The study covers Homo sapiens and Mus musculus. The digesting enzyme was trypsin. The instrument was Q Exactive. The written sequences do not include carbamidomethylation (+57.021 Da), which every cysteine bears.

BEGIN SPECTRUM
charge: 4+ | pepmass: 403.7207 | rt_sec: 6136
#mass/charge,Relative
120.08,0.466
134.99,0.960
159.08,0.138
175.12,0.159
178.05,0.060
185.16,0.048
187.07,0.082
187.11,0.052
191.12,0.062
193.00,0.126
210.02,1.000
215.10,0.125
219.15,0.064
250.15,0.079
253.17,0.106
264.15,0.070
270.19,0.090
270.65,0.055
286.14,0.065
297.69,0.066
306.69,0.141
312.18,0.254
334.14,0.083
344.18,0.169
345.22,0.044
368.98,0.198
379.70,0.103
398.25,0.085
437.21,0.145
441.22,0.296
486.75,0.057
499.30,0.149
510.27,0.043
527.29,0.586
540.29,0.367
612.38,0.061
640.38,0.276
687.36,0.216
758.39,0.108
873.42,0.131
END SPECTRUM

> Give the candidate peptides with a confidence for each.
#1 LRQELVDAFVEHR	99%

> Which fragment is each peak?
Imm-F at 120.08 | internal DA-CO at 159.08 | y1 at 175.12 | internal DA at 187.07 | internal VD-CO at 187.11 | b3-NH3++ at 191.12 | internal VD at 215.10 | b2-NH3 at 253.17 | b4++ at 264.15 | b2 at 270.19 | y4++ at 270.65 | internal VDA at 286.14 | y2 at 312.18 | internal DAF at 334.14 | y5++ at 344.18 | y6++ at 379.70 | b3 at 398.25 | y7++ at 437.21 | y3 at 441.22 | y8++ at 486.75 | a4 at 499.30 | b4-NH3 at 510.27 | b4 at 527.29 | y4 at 540.29 | a5 at 612.38 | b5 at 640.38 | y5 at 687.36 | y6 at 758.39 | y7 at 873.42

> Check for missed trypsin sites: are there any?
Number missed: 1, directly after R2.

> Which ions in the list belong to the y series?
y1, y2, y3, y4, y5, y6, y7 and y8.

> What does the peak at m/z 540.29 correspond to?
What appears at m/z 540.29 is y4, namely the last 4 residues (VEHR), charge 1+.